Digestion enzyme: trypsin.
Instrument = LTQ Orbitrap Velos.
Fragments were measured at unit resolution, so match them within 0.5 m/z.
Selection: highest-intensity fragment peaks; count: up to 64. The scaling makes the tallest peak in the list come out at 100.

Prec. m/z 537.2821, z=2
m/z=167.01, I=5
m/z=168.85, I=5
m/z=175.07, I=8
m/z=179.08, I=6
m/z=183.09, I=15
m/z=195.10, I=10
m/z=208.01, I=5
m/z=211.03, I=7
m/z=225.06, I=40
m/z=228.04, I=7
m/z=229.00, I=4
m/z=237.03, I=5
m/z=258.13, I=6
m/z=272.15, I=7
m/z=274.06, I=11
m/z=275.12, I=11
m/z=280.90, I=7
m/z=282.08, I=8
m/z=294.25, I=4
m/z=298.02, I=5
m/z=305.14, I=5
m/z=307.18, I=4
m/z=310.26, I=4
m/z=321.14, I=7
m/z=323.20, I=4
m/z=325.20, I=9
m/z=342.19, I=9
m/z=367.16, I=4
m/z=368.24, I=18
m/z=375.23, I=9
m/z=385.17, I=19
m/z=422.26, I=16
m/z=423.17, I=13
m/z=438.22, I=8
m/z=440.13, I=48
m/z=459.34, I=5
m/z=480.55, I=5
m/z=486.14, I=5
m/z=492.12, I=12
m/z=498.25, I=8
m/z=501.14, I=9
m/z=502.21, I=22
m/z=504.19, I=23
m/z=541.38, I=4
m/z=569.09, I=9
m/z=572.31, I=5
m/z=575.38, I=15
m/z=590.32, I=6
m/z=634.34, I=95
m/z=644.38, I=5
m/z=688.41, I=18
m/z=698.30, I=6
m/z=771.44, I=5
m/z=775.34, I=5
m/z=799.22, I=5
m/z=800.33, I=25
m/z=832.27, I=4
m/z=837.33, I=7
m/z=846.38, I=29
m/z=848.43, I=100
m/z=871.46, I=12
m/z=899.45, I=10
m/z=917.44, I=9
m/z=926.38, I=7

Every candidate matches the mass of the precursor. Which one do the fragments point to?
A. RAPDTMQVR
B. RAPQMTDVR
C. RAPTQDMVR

Which one? A, RAPDTMQVR.

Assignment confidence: almost certain
Annotation:
175.07  y1
211.03  b2-NH3
228.04  b2
274.06  y2
307.18  b3-H2O
325.20  b3
375.23  y6(2+)
385.17  y3-NH3
422.26  b4-H2O
440.13  b4
459.34  y8(2+)
541.38  b5
634.34  y5
800.33  b7
846.38  y7
871.46  a8
899.45  b8
917.44  y8